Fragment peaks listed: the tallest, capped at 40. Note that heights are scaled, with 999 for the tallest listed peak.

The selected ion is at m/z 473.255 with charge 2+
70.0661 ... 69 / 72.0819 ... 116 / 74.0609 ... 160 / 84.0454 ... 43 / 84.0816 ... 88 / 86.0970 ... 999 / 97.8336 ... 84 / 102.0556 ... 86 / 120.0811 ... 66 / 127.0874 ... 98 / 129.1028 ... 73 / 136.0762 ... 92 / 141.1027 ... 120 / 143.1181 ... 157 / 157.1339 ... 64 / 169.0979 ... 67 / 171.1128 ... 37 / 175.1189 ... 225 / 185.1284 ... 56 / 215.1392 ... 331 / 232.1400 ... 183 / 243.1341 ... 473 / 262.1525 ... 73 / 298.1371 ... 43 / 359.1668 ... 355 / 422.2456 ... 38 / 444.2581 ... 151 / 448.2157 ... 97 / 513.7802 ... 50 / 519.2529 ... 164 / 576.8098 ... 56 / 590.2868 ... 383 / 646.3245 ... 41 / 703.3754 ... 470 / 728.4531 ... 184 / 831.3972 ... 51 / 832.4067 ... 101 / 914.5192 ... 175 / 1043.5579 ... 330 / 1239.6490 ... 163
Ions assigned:
84.0454  Imm-E-H2O
86.0970  Imm-L/I
102.0556  Imm-E
157.1339  IA-CO internal
175.1189  y1
185.1284  IA internal
215.1392  a2
243.1341  b2
262.1525  y2
448.2157  y4
519.2529  y5
590.2868  y6
703.3754  y7
Suggested sequence: IEIAAGESR (0.99)
Modified residues: none; Intensity explained: 52%; Order not shown by the fragments: I1-E2, G6-E7

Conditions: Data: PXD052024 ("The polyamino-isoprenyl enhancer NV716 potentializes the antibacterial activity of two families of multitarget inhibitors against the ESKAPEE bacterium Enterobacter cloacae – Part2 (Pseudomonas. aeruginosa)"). The sample was obtained from Pseudomonas aeruginosa BWHPSA046. Conditions of this sample: strain: PAO1; material: total cell lysate; extract: streptavidin enrichment of desthiobiotin-clicked proteins. Proteolysis was carried out with trypsin. Recorded on Q Exactive Plus. Processing: isotope clusters collapsed and converted to charge 1; other peaks left as measured.